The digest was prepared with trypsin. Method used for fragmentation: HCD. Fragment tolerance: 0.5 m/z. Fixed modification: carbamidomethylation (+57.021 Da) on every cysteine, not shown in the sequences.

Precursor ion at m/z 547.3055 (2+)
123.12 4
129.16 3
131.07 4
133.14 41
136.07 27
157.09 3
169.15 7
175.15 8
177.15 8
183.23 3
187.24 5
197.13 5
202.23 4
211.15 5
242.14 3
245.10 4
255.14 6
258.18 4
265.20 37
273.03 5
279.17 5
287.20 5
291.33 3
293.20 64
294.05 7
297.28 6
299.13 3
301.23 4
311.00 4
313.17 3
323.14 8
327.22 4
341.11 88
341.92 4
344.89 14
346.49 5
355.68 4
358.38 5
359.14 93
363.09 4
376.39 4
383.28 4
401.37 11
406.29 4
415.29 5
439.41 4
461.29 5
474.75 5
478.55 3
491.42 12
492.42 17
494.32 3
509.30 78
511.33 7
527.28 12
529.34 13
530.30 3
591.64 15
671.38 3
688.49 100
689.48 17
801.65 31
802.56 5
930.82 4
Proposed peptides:
#1 YELPVGFIR | 0.99
Precursor mass error: -0.3 ppm | Species: Deinococcus radiodurans | Observed mass: 1092.596 Da | Order not shown by the fragments: Y1-E2, G6-I8
Identified fragments:
mz,ion
175.15,y1
265.20,a2
293.20,b2
344.89,y6^2
401.37,y7^2
406.29,b3
492.42,y4
591.64,y5
688.49,y6
689.48,y6+i
801.65,y7
802.56,y7+i